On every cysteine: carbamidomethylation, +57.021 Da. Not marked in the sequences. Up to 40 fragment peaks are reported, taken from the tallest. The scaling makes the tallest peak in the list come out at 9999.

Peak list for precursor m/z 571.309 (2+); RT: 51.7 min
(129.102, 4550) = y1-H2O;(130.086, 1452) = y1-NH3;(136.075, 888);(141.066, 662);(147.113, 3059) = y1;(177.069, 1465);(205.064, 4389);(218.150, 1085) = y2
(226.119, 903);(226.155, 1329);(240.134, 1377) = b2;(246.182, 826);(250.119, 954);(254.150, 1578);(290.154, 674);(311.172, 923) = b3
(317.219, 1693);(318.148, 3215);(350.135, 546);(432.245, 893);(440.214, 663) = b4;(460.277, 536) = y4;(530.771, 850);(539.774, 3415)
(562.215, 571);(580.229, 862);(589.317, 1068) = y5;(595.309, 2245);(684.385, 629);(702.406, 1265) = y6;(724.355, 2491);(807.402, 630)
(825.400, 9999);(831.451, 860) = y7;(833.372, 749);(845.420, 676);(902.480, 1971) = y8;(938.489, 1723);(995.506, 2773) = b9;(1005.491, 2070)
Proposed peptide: [Gln->pyro-Glu]-QKAEIELEAK [very strong]
Monoisotopic mass: 1140.6027 Da; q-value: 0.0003; Source protein: CAHS12 (RvY_13011-1, A0A1D1VNN8); Organism: Ramazzottius varieornatus; Stretches of unproven order: Q1-K2, L7-E8
Likely co-fragmented peptide: M[Oxidation]GLTEYDAVK/2 at m/z 571.77, with b2 205.064, y2 246.182, y3 317.219, b3 318.148, y4 432.245, y5 595.309, y6 724.355, y7 825.400, y8 938.489

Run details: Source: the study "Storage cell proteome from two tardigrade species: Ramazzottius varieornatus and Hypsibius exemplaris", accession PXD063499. The study's record names Ramazzottius varieornatus and Hypsibius exemplaris. Sample conditions: material: storage cells; treatment: starved 48 h. The protease used was trypsin. Fragmentation was carried out by HCD, with Orbitrap Exploris 480 as the instrument.